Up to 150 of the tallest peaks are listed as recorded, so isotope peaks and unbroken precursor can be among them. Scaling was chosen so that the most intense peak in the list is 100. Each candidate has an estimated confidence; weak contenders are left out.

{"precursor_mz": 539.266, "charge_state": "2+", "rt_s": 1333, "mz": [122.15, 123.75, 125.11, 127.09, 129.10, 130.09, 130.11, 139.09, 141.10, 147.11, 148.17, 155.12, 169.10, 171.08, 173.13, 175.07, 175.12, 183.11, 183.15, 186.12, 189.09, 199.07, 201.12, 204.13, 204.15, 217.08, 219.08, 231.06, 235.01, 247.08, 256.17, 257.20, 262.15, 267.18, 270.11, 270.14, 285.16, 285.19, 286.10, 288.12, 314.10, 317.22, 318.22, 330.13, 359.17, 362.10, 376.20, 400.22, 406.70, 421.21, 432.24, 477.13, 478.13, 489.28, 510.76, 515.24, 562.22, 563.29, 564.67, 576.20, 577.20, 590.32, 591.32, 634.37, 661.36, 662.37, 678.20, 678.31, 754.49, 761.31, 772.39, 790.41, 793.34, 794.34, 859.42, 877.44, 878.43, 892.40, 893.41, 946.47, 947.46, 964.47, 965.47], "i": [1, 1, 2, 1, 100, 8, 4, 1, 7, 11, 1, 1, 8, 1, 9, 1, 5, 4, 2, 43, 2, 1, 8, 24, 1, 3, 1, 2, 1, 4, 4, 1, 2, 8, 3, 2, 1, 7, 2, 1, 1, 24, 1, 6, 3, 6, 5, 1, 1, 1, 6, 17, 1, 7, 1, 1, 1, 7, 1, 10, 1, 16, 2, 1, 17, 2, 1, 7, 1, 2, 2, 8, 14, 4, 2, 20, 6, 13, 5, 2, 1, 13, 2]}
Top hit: GKVDDMDIGK
How sure: almost certain
PTMs: none
Formula: C44H76N12O17S
Calculated monoisotopic mass: 1076.5172 Da
Explained intensity: 62%
Backbone bonds with an ion: 9 of 9
Protein: Translocon component PTEX150 (PF3D7_1436300, Q8ILA1)
Organism: Plasmodium falciparum
Residues whose order the peaks leave open: none
Peak annotations:
- 129.10: y1-H2O
- 186.12: b2
- 204.13: y2
- 317.22: y3
- 477.13: internal-DDMD
- 793.34: y7
- 892.40: y8
- 147.11: y1
- 267.18: b3-H2O
- 169.10: b2-NH3
- 130.09: y1-NH3
- 285.19: b3
- 678.31: y6
- 563.29: y5
- 362.10: internal-DDM
- 330.13: internal-VDD
- 432.24: y4
- 893.41: y8 isotope
- 794.34: y7 isotope
- 130.11: y1-H2O isotope
- 761.31: b7
- 400.22: b4
- 478.13: internal-DDMD isotope
- 515.24: b5
- 510.76: y9++
- 318.22: y3 isotope
- 257.20: a3

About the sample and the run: Organism of origin: Plasmodium falciparum 3D7. The study characterises PTP7 (PF3D7_0301700), an exported Plasmodium falciparum protein at the Maurer's clefts involved in trafficking the virulence protein EMP1 to the red blood cell surface. GFP-tagged PTP7 was immunoprecipitated from infected red blood cell lysates with GFP-Trap and co-purifying proteins were identified by LC-MS/MS. Recorded for this sample: material: infected red blood cells, mid-trophozoite stage; genotype: PTP7-GFP endogenous tag; treatment: GFP-Trap pull-down of PTP7-GFP; time: mid-trophozoite stage; medium: RPMI 1640 with human serum and AlbuMAX II, human red blood cells; extract: co-immunoprecipitation eluate (GFP-Trap). The protease used was trypsin. The peptides were measured on Q Exactive HF.